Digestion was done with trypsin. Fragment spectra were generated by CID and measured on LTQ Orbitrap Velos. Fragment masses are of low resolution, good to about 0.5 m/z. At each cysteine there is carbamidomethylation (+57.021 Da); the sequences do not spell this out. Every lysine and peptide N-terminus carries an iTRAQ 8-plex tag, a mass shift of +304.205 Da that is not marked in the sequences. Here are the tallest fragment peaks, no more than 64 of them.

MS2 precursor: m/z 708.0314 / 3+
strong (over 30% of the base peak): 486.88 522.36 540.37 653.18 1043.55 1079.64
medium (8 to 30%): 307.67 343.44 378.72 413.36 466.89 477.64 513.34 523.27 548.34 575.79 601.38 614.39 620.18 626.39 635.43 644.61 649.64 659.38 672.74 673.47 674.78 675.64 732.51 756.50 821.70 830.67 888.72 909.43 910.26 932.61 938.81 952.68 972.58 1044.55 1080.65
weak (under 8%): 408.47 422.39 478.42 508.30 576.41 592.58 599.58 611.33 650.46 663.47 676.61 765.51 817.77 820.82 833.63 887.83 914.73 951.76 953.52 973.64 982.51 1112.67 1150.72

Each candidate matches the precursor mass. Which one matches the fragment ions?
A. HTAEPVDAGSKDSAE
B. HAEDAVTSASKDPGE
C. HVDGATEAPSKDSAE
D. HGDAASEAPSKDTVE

D; HGDAASEAPSKDTVE.

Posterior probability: 99%
Peak annotations: b3(2+) = 307.67 | b4(2+) = 343.44 | b5(2+) = 378.72 | b6(2+) = 422.39 | b7(2+) = 486.88 | b8-H2O(2+) = 513.34 | b8(2+) = 522.36 | y7(2+) = 540.37 | y8(2+) = 575.79 | b3 or b10(2+) = 614.39 | b13(3+) = 626.39 | b14(3+) = 659.38 | b5 = 756.50 | b11-H2O(2+) = 821.70 | b11(2+) = 830.67 | b13(2+) = 938.81 | b7 = 972.58 | b7 13C = 973.64 | y6 = 982.51 | b8 = 1043.55 | b8 13C = 1044.55 | y7 = 1079.64 | y7 13C = 1080.65 | y8 = 1150.72